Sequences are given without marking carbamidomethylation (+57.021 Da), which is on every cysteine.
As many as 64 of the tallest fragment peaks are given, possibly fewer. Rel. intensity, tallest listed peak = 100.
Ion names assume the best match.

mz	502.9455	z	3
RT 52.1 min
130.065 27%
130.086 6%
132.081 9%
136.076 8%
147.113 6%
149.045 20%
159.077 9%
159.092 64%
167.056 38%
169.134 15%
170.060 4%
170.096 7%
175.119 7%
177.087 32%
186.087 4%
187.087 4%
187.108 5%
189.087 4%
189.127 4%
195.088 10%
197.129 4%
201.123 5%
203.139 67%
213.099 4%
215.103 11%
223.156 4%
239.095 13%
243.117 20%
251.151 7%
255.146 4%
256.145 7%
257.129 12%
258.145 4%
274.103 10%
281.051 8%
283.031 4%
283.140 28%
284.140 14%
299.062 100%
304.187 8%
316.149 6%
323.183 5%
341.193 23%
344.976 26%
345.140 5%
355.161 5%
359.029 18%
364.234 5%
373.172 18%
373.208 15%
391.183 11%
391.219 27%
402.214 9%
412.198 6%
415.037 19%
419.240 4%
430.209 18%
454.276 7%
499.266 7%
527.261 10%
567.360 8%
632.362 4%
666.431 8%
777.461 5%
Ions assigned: 130.086 [y1-NH3]; 147.113 [y1]; 159.092 [immonium W]; 187.108 [y2-NH3]; 255.146 [a3]; 283.140 [b3]; 323.183 [y3-H2O]; 341.193 [y3]; 364.234 [internal LLH]; 402.214 [a4]; 412.198 [b4-H2O]; 430.209 [b4]; 454.276 [y4]; 499.266 [a5]; 527.261 [b5]; 567.360 [y5]; 666.431 [y6]; 777.461 [y7-NH3]
Sequence: PGQFPWQVLLHGK (99%)
Modifications: none; Formula: C73H107N19O16; Monoisotopic mass: 1505.8143 Da; Backbone bonds with an ion: 8 of 12; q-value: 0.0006; Protein match: Coagulation factor IX (F9, F6RFT9); Organism: Equus caballus; Neutral mass: 1505.815 Da; Order not shown by the fragments: P1-Q3, W6-Q7, H11-G12

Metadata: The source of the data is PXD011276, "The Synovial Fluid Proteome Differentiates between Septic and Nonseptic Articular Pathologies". The sample under study is from Equus caballus. Recorded for this sample: material: synovial fluid; health: osteoarthritis; extract: ProteoMiner low-abundance protein enrichment, on-bead tryptic digest. Protease: trypsin. Measured on Q Exactive.